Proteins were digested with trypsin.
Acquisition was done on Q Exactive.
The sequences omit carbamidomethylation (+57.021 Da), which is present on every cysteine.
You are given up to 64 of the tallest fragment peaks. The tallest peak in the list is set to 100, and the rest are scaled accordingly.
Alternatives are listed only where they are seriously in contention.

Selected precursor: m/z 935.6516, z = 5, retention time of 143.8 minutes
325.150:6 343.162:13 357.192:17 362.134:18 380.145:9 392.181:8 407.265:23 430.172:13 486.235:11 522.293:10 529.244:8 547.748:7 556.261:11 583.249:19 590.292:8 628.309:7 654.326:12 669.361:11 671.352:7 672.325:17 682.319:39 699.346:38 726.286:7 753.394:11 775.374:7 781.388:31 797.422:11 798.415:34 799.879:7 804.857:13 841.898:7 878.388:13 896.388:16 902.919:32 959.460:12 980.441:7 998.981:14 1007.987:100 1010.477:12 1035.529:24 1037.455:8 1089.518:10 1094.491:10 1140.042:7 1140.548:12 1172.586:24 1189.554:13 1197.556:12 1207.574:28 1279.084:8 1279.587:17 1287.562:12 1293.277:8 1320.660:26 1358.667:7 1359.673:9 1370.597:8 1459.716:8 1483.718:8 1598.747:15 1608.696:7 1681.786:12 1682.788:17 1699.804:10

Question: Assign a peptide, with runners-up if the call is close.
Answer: GLWENVVPTLPDNHFDGILYDTYPLSEETWHTHQFDFIK (prob. 99%)

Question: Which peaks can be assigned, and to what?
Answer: [(407.265, "y3"), (522.293, "y4"), (669.361, "y5"), (797.422, "y6"), (1035.529, "y8"), (1172.586, "y9"), (1358.667, "y10"), (1459.716, "y11"), (902.919, "y14^2"), (959.460, "y15^2"), (1007.987, "y16^2"), (672.325, "y16^3"), (1089.518, "y17^2"), (1140.042, "y18^2"), (1197.556, "y19^2"), (1279.084, "y20^2"), (357.192, "b3"), (486.235, "b4"), (699.346, "b6"), (798.415, "b7"), (1293.277, "b33^3"), (998.981, "y16-H2O^2"), (583.249, "b5-NH3"), (682.319, "b6-NH3"), (781.388, "b7-NH3"), (671.352, "a6"), (325.150, "int(ENV-H2O)"), (343.162, "int(ENV)"), (362.134, "int(YDT-H2O)"), (380.145, "int(YDT)"), (392.181, "int(LYD)"), (430.172, "int(WEN)"), (529.244, "int(WENV)"), (556.261, "int(PLSEE)"), (726.286, "int(PDNHFD)"), (1140.548, "y18^2 13C"), (1279.587, "y20^2 13C"), (1359.673, "y10 13C")]